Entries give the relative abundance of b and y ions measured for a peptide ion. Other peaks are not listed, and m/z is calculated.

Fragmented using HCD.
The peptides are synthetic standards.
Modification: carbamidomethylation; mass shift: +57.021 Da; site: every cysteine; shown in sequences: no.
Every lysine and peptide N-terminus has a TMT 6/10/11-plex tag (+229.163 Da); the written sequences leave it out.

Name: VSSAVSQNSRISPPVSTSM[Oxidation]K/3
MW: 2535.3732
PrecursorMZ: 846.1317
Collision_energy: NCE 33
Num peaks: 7
329.24 100 b1
376.28 67 y1
546.30 67 y8^2+
574.34 33 b4
623.34 67 b10^2+
673.41 67 b5
723.40 67 b12^2+

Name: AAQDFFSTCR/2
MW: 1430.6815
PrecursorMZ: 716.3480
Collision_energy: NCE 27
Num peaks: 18
175.12 24 y1
301.21 31 b1
335.15 4 y2
372.24 17 b2
436.20 4 y3
500.30 13 b3
523.23 7 y4
615.33 100 b4
670.30 9 y5
762.40 25 b5
817.37 95 y6
909.47 26 b6
932.39 15 y7
996.50 17 b7
1060.45 13 y8
1097.55 9 b8
1131.49 30 y9
1257.58 9 b9

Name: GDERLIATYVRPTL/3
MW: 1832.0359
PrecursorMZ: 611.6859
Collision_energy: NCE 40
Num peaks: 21
233.15 6 y2
287.19 6 b1
344.18 24 b4^2+
400.73 6 b5^2+
402.22 100 b2
457.27 5 b6^2+
486.30 5 y4
492.79 4 b7^2+
531.26 15 b3
543.31 18 b8^2+
585.37 9 y5
624.84 30 b9^2+
651.90 10 y11^2+
674.38 12 b10^2+
716.42 54 y12^2+
748.44 11 y6
849.48 15 y7
920.52 33 y8
1033.60 14 y9
1085.62 4 b8
1146.69 7 y10

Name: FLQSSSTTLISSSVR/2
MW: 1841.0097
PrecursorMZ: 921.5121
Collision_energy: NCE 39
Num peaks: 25
175.12 53 y1
274.19 7 y2
361.22 6 y3
377.24 100 b1
448.25 8 y4
490.32 49 b2
535.28 16 y5
618.38 39 b3
648.37 11 y6
705.41 15 b4
761.45 9 y7
792.45 12 b5
862.50 9 y8
879.48 12 b6
963.55 7 y9
980.53 8 b7
1050.58 8 y10
1081.57 17 b8
1137.61 14 y11
1194.66 15 b9
1224.64 28 y12
1307.74 9 b10
1352.70 24 y13
1465.79 26 y14
1568.84 3 b13

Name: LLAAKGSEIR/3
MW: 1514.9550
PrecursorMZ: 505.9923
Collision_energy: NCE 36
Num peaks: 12
175.12 39 y1
288.20 100 y2
343.25 17 b1
456.34 6 b2
478.34 11 b5^2+
506.85 6 b6^2+
527.38 6 b3
530.82 11 y8^2+
550.37 11 b7^2+
587.36 17 y9^2+
614.89 89 b8^2+
671.43 11 b9^2+

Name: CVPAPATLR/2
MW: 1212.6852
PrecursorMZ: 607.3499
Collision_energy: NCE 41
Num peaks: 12
175.12 100 y1
288.20 9 y2
390.20 65 b1
489.27 34 b2
557.34 11 y5
628.38 4 y6
657.36 39 b4
725.43 40 y7
754.41 4 b5
824.50 11 y8
825.45 8 b6
926.50 4 b7

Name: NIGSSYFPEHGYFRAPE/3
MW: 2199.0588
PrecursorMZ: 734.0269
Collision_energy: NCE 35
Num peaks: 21
148.06 18 y1
245.11 61 y2
316.15 5 y3
344.21 18 b1
457.30 18 b2
472.25 7 y4
488.74 71 y8^2+
514.32 14 b3
601.35 25 b4
601.78 33 y10^2+
619.32 16 y5
675.32 9 y11^2+
688.38 100 b5
782.38 21 y6
839.40 91 y7
851.45 92 b6
976.46 41 y8
998.51 47 b7
1105.51 10 y9
1202.56 35 y10
1224.61 8 b9

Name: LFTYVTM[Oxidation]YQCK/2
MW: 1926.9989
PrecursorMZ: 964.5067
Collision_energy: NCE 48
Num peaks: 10
343.25 100 b1
376.28 31 y1
490.32 54 b2
536.31 22 y2
591.37 50 b3
664.36 8 y3
754.43 23 b4
827.43 4 y4
853.50 9 b5
954.55 3 b6

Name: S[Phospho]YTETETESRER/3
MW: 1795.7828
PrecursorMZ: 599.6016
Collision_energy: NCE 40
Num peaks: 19
175.12 100 y1
274.15 77 y4^2+
304.16 17 y2
338.67 8 y5^2+
389.20 72 y6^2+
397.17 11 b1
453.72 6 y7^2+
460.26 3 y3
504.24 54 y8^2+
547.29 14 y4
568.76 12 y9^2+
619.29 9 y10^2+
676.34 5 y5
700.82 17 y11^2+
747.32 6 b10^2+
777.38 11 y6
790.32 8 b4
906.43 4 y7
1007.48 3 y8

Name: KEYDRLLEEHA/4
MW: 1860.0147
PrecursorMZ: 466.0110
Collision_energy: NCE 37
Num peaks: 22
227.11 34 y2
294.22 8 b1^2+
356.16 6 y3
358.74 21 b2^2+
384.23 28 b5^3+
421.92 7 b6^3+
434.24 3 y7^2+
440.27 12 b3^2+
459.61 20 b7^3+
485.20 4 y4
497.78 47 b4^2+
502.63 92 b8^3+
545.64 100 b9^3+
575.83 2 b5^2+
591.33 3 b10^3+
598.28 4 y5
632.38 1 b6^2+
688.92 3 b7^2+
711.37 1 y6
753.44 9 b8^2+
817.96 3 b9^2+
994.56 1 b4

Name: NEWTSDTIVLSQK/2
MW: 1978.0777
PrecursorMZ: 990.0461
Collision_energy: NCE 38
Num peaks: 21
344.21 51 b1
376.28 79 y1
473.26 100 b2
504.33 29 y2
591.37 75 y3
659.34 44 b3
704.45 52 y4
760.38 29 b4
803.52 30 y5
847.41 7 b5
916.60 9 y6
962.44 68 b6
1017.65 21 y7
1063.49 39 b7
1132.68 3 y8
1176.57 24 b8
1219.71 8 y9
1275.64 24 b9
1320.76 10 y10
1388.73 9 b10
1506.84 4 y11

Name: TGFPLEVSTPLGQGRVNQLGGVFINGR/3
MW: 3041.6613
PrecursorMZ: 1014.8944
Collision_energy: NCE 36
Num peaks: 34
175.12 34 y1
232.14 8 y2
331.22 21 b1
346.18 7 y3
388.24 29 b2
535.31 67 b3
606.34 7 y5
743.92 7 y14^2+
745.44 18 b5
762.43 9 y7
819.45 22 y8
836.46 12 y16^2+
874.49 42 b6
885.49 8 b15^2+
932.53 17 y9
941.52 29 y18^2+
973.56 20 b7
992.05 13 y19^2+
1035.56 22 y20^2+
1060.59 16 y10
1085.10 35 y21^2+
1141.13 9 b20^2+
1149.62 18 y22^2+
1161.64 20 b9
1169.64 15 b21^2+
1174.63 15 y11
1206.16 12 y23^2+
1219.17 9 b22^2+
1254.69 100 y24^2+
1273.70 16 y12
1292.71 10 b23^2+
1328.22 11 y25^2+
1356.73 30 y26^2+
1434.78 18 b26^2+

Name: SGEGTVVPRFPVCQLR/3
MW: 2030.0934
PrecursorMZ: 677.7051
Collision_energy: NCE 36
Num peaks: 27
175.12 95 y1
288.20 5 y2
317.20 9 b1
386.71 5 y6^2+
503.27 23 b3
556.82 41 b9^2+
560.29 9 b4
576.29 9 y4
586.82 23 y9^2+
630.35 23 b10^2+
636.36 9 y10^2+
661.34 77 b5
675.36 9 y5
678.88 5 b11^2+
685.89 9 y11^2+
728.41 36 b12^2+
736.41 9 y12^2+
760.40 100 b6
764.92 41 y13^2+
772.41 64 y6
808.43 36 b13^2+
829.45 14 y14^2+
857.96 27 y15^2+
859.47 64 b7
872.46 50 b14^2+
919.48 45 y7
929.00 59 b15^2+

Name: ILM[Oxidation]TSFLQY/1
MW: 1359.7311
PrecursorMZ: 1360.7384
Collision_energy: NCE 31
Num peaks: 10
310.14 5 y2
343.25 91 b1
423.22 3 y3
456.34 100 b2
603.37 45 b3
704.42 33 b4
791.45 56 b5
938.52 81 b6
1051.61 69 b7
1179.66 42 b8